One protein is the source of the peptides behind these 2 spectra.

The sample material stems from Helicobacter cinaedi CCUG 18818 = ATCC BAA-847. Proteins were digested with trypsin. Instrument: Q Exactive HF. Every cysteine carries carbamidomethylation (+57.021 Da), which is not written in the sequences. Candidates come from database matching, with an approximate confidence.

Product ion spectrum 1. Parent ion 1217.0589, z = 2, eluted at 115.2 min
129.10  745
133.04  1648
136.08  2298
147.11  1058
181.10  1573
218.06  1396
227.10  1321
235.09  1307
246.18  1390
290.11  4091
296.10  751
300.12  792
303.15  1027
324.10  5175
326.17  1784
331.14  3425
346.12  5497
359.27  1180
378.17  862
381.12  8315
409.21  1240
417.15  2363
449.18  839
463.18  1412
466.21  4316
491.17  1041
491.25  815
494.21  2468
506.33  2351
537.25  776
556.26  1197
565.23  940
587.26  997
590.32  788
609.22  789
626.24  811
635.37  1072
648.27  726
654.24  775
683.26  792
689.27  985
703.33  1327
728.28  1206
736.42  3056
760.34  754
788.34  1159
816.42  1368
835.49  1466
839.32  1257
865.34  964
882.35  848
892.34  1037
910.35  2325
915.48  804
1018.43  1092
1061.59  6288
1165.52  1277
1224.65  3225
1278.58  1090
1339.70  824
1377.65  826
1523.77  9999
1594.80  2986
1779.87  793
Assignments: {"y1": 147.11, "y2": 246.18, "y3": 359.27, "y4": 506.33, "y5": 635.37, "y6": 736.42, "y7": 835.49, "y9": 1061.59, "y10": 1224.65, "y13": 1523.77, "y14": 1594.80, "y16": 1779.87, "b2": 324.10, "b3": 381.12, "b4": 494.21, "b5": 654.24, "b7": 839.32, "b8": 910.35, "y1-H2O": 129.10, "b8-H2O": 892.34, "a2": 296.10, "a4": 466.21, "a5": 626.24, "a8": 882.35, "int. CG": 218.06, "int. PE": 227.10, "int. PSD": 300.12, "int. PEV": 326.17, "int. CGI": 331.14, "int. CGQ": 346.12, "int. TEF": 378.17, "int. CGQA": 417.15, "int. PSDY": 463.18, "int. CGIC": 491.17, "int. TEFL": 491.25, "int. PEVTE": 556.26, "int. PEVTEF": 703.33, "imm(C(cam))": 133.04, "imm(Y)": 136.08}
What it could be:
1. YCGICGQAPSDYPEVTEFLVK (99%)

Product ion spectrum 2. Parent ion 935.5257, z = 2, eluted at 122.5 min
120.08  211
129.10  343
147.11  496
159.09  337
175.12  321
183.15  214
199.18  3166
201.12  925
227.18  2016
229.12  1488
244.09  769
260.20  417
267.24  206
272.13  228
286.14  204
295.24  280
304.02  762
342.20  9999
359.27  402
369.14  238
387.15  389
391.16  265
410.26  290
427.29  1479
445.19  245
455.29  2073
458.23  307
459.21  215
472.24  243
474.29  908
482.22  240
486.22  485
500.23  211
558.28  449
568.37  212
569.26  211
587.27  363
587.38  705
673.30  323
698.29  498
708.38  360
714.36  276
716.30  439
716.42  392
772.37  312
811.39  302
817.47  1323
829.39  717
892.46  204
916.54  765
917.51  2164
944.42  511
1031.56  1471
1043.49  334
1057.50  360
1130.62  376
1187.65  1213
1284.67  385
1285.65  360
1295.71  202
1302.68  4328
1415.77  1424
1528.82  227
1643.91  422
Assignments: {"y1": 147.11, "y2": 260.20, "y3": 359.27, "y4": 474.29, "y5": 587.38, "y6": 716.42, "y7": 817.47, "y8": 916.54, "y9": 1031.56, "y10": 1130.62, "y11": 1187.65, "y12": 1302.68, "y13": 1415.77, "y13 2+": 708.38, "b2": 227.18, "b3": 342.20, "b4": 455.29, "b5": 568.37, "y1-H2O": 129.10, "y12-H2O": 1284.67, "y12-NH3": 1285.65, "a2": 199.18, "a4": 427.29, "int. VT": 201.12, "int. ID": 229.12, "int. DGV": 272.13, "int. LDG": 286.14, "int. DGVD": 387.15, "int. DVTE": 445.19, "int. TEID": 459.21}
What it could be:
1. IIDLLDGVDVTEIDVLK (99%)

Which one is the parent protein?
Phosphoenolpyruvate synthase (ppsA, A0AAI8QG50).

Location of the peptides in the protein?
IIDLLDGVDVTEIDVLK (63-79), YCGICGQAPSDYPEVTEFLVK (760-780).

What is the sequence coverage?
A total of 38 of 809 residues (5%).